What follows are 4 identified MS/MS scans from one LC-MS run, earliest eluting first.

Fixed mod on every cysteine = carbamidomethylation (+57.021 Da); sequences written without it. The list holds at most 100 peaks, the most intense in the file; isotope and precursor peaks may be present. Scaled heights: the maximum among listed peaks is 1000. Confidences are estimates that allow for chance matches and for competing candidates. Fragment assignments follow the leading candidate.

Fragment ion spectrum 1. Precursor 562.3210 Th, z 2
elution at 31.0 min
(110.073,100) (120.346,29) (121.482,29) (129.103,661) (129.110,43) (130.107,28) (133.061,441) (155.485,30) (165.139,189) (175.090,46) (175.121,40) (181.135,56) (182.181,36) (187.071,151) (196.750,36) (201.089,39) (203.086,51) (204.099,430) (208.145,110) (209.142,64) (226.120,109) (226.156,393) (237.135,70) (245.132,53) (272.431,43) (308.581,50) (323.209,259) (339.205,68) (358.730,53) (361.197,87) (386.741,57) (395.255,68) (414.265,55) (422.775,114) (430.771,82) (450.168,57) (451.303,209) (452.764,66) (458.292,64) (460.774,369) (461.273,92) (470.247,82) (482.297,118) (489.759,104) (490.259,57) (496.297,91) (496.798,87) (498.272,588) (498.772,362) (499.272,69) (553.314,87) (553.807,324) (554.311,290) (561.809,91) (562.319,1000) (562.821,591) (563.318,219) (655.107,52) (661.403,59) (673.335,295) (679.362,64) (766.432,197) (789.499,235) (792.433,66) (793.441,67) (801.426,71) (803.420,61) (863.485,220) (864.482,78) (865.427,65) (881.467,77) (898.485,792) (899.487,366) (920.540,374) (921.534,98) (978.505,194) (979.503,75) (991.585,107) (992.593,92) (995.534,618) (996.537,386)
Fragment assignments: 133.061: y1, 204.099: y2, 673.335: y6, 801.426: y7, 898.485: y8, 995.534: y9, 498.272: y9++, 226.156: b2, 323.209: b3, 451.303: b4, 789.499: b7, 395.255: b7++, 920.540: b8, 460.774: b8++, 991.585: b9, 496.297: b9++, 187.071: y2-NH3, 881.467: y8-NH3, 978.505: y9-NH3, 489.759: y9-NH3++, 208.145: b2-H2O, 386.741: b7-NH3++, 553.314: parent-H2O++, 553.807: parent-NH3++, 562.319: parent++, 175.090: internal MA-CO, 203.086: internal MA, 226.120: internal PQ, 245.132: internal LM, 339.205: internal PQL, 470.247: internal PQLM, 661.403: internal PPKPQL, 461.273: b8++ 13C, 490.259: y9-NH3++ 13C, 496.798: b9++ 13C, 498.772: y9++ 13C, 499.272: y9++ 13C2, 554.311: parent-NH3++ 13C, 562.821: parent++ 13C, 563.318: parent++ 13C2, 899.487: y8 13C, 979.503: y9-NH3 13C, 992.593: b9 13C, 996.537: y9 13C
Proposed peptide: KPPKPQLMAN
Posterior probability: 99%
Modifications: none | Molecular formula: C50H86N14O13S | Protein's organism: Homo sapiens

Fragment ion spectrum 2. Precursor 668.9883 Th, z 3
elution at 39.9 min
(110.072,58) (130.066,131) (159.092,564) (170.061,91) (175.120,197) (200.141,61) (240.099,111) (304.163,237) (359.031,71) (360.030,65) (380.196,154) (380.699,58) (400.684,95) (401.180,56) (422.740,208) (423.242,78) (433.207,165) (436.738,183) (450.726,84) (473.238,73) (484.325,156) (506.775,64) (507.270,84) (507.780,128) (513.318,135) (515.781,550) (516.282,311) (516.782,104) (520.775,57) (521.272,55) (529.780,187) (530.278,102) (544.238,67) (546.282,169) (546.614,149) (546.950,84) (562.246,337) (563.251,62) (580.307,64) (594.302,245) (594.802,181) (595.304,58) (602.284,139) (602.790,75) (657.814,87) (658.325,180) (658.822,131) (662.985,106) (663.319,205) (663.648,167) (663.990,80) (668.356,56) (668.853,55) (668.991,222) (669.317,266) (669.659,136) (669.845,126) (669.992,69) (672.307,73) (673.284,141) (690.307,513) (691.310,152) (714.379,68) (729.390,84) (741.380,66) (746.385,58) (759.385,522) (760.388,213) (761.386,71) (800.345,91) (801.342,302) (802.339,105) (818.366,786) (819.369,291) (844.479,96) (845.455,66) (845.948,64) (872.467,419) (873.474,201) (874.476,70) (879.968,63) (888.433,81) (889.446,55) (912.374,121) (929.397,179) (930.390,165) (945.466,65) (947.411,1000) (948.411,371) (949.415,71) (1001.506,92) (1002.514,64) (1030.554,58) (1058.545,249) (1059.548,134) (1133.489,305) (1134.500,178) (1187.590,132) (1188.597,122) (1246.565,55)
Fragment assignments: 175.120: y1, 304.163: y2, 433.207: y3, 562.246: y4, 690.307: y5, 818.366: y6, 947.411: y7, 1133.489: y8, 1246.565: y9, 513.318: b4, 759.385: b6, 380.196: b6++, 872.467: b7, 436.738: b7++, 1058.545: b8, 529.780: b8++, 1187.590: b9, 594.302: b9++, 658.325: b10++, 544.238: y4-H2O, 673.284: y5-NH3, 800.345: y6-H2O, 801.342: y6-NH3, 400.684: y6-H2O++, 929.397: y7-H2O, 741.380: b6-H2O, 520.775: b8-H2O++, 844.479: a7, 1030.554: a8, 662.985: parent-H2O+++, 663.319: parent-NH3+++, 668.991: parent+++, 159.092: imm(W), 380.699: b6++ 13C, 521.272: b8-H2O++ 13C, 530.278: b8++ 13C, 563.251: y4 13C, 594.802: b9++ 13C, 595.304: b9++ 13C2, 658.822: b10++ 13C, 663.648: parent-NH3+++ 13C, 691.310: y5 13C, 760.388: b6 13C, 761.386: b6 13C2, 802.339: y6-NH3 13C, 819.369: y6 13C, 873.474: b7 13C, 874.476: b7 13C2, 948.411: y7 13C, 949.415: y7 13C2, 1059.548: b8 13C, 1134.500: y8 13C, 1188.597: b9 13C
Proposed peptide: RIKDMDLWEQQEEER
Posterior probability: 99%
Modifications: none | Molecular formula: C84H133N25O30S | Protein's organism: Homo sapiens

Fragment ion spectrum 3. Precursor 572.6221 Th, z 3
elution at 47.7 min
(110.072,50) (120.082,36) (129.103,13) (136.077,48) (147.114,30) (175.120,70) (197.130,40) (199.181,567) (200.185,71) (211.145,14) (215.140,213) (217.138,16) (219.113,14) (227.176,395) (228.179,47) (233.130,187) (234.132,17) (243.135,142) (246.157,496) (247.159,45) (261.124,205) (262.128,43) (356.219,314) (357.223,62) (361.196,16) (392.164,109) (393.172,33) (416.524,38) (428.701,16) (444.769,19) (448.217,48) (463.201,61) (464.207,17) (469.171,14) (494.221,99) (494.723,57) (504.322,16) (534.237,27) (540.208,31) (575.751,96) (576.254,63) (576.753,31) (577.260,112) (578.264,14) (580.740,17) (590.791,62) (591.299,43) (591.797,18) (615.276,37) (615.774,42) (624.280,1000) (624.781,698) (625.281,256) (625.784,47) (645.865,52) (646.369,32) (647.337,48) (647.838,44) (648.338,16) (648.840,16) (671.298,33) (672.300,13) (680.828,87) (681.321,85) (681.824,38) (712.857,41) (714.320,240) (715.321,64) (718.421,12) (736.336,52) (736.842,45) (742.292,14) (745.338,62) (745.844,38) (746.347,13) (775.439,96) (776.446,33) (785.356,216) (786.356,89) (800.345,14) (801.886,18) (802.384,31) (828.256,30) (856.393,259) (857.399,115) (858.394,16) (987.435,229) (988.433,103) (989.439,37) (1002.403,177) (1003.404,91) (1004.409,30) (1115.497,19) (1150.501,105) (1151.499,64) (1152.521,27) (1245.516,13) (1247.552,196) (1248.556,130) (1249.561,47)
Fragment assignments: 175.120: y1, 246.157: y2, 448.217: y4, 577.260: y5, 714.320: y6, 785.356: y7, 856.393: y8, 428.701: y8++, 987.435: y9, 494.221: y9++, 1150.501: y10, 575.751: y10++, 1247.552: y11, 624.280: y11++, 680.828: y12++, 745.338: y13++, 801.886: y14++, 227.176: b2, 356.219: b3, 615.276: y11-H2O++, 736.336: y13-H2O++, 199.181: a2, 211.145: internal IP, 215.140: internal LE-CO, 233.130: internal PY-CO, 243.135: internal LE, 261.124: internal PY, 392.164: internal PYM, 463.201: internal PYMA, 469.171: internal HESD, 534.237: internal PYMAA, 671.298: internal PYMAAH, 110.072: imm(H), 136.077: imm(Y), 200.185: a2 13C, 228.179: b2 13C, 234.132: internal PY-CO 13C, 247.159: y2 13C, 262.128: internal PY 13C, 357.223: b3 13C, 464.207: internal PYMA 13C, 494.723: y9++ 13C, 576.254: y10++ 13C, 576.753: y10++ 13C2, 578.264: y5 13C, 615.774: y11-H2O++ 13C, 624.781: y11++ 13C, 625.281: y11++ 13C2, 625.784: y11++ 13C3, 672.300: internal PYMAAH 13C, 715.321: y6 13C, 736.842: y13-H2O++ 13C, 745.844: y13++ 13C, 746.347: y13++ 13C2, 786.356: y7 13C, 802.384: y14++ 13C, 857.399: y8 13C, 988.433: y9 13C, 989.439: y9 13C2, 1151.499: y10 13C, 1248.556: y11 13C, 1249.561: y11 13C2
Proposed peptide: LLEIPYMAAHESDAR
Posterior probability: 99%
Modifications: none | Molecular formula: C75H118N20O24S

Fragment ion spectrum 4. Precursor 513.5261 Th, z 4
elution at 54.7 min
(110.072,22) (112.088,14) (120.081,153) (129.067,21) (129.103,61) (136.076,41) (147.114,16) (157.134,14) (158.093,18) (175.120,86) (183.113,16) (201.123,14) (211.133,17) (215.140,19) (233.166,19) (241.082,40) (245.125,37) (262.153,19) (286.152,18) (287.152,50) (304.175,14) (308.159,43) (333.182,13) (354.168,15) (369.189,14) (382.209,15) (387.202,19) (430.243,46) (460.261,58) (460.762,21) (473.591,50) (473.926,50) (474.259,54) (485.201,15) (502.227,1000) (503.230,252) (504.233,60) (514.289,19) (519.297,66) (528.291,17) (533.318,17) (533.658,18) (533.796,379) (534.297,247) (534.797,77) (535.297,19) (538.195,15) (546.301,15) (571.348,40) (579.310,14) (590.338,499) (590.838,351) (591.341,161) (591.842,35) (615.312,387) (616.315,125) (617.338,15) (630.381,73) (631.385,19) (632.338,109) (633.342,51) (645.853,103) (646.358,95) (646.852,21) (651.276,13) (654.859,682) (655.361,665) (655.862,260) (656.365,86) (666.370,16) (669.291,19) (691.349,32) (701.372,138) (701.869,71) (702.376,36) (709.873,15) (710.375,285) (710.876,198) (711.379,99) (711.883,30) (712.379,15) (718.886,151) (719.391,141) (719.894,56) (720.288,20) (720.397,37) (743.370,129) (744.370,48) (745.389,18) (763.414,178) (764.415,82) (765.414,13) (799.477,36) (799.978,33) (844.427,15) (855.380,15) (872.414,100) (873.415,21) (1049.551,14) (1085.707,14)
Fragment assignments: 175.120: y1, 262.153: y2, 763.414: y7, 382.209: y7++, 460.261: y8++, 533.796: y9++, 590.338: y10++, 654.859: y11++, 718.886: y12++, 286.152: b2, 387.202: b3, 502.227: b4, 615.312: b5, 308.159: b5++, 743.370: b6, 872.414: b7, 158.093: y1-NH3, 245.125: y2-NH3, 1049.551: y9-NH3, 645.853: y11-H2O++, 710.375: y12-NH3++, 369.189: b3-H2O, 485.201: b4-NH3, 855.380: b7-NH3, 183.113: internal SI-H2O, 201.123: internal SI, 304.175: internal FR, 112.088: imm(R-NH3), 120.081: imm(F), 460.762: y8++ 13C, 503.230: b4 13C, 504.233: b4 13C2, 534.297: y9++ 13C, 534.797: y9++ 13C2, 535.297: y9++ 13C3, 590.838: y10++ 13C, 591.341: y10++ 13C2, 591.842: y10++ 13C3, 616.315: b5 13C, 646.358: y11-H2O++ 13C, 655.361: y11++ 13C, 655.862: y11++ 13C2, 656.365: y11++ 13C3, 710.876: y12-NH3++ 13C, 711.379: y12-NH3++ 13C2, 711.883: y12-NH3++ 13C3, 719.391: y12++ 13C, 719.894: y12++ 13C2, 720.397: y12++ 13C3, 744.370: b6 13C, 764.415: y7 13C, 765.414: y7 13C2, 873.415: b7 13C
Proposed peptide: RETDLQELFRPFGSISR
Posterior probability: 99%
Modifications: none | Molecular formula: C90H143N27O28 | Protein's organism: Homo sapiens

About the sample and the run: The sample analysed here came from Homo sapiens. Fragmentation: HCD.